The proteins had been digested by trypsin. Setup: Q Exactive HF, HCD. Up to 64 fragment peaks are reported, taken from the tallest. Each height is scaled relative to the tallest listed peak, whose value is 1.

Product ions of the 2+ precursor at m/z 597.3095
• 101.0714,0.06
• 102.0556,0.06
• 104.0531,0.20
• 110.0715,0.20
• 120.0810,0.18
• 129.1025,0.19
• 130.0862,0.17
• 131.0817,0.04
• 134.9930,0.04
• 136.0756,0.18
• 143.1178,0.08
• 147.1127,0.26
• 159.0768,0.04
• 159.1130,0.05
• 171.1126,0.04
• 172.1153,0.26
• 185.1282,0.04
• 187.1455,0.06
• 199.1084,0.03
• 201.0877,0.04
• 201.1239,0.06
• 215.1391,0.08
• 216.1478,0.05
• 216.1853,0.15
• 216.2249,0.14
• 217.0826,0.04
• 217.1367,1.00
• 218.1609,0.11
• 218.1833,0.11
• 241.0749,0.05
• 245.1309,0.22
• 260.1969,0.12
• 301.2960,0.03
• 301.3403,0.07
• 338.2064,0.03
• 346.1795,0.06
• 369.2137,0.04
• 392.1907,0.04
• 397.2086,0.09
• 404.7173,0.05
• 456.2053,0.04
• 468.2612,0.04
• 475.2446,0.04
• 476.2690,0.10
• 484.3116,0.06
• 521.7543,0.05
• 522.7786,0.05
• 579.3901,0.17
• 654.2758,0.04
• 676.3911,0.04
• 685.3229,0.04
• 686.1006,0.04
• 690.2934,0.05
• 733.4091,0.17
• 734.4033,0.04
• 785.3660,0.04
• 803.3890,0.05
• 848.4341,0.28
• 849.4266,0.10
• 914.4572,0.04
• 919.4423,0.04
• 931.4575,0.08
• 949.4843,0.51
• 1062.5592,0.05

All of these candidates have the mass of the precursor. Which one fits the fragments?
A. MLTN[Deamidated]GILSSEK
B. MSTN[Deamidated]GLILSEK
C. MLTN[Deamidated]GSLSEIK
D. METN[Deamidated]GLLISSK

MLTN[Deamidated]GSLSEIK, candidate C. Match counts for b and y ions: 9 for A, 3 for B, 11 for C and 2 for D.

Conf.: very high
Annotated peaks:
217.1367,a2
949.4843,y9
848.4341,y8
147.1127,y1
245.1309,b2
104.0531,immonium M
129.1025,y1-H2O
733.4091,y7
130.0862,y1-NH3
260.1969,y2
476.2690,y4
215.1391,internal LT
201.1239,internal SL
187.1455,internal LT-CO
102.0556,immonium E
346.1795,b3
1062.5592,y10
522.7786,y10-H2O^2
475.2446,y9^2
676.3911,y6
217.0826,internal TN[Deamidated]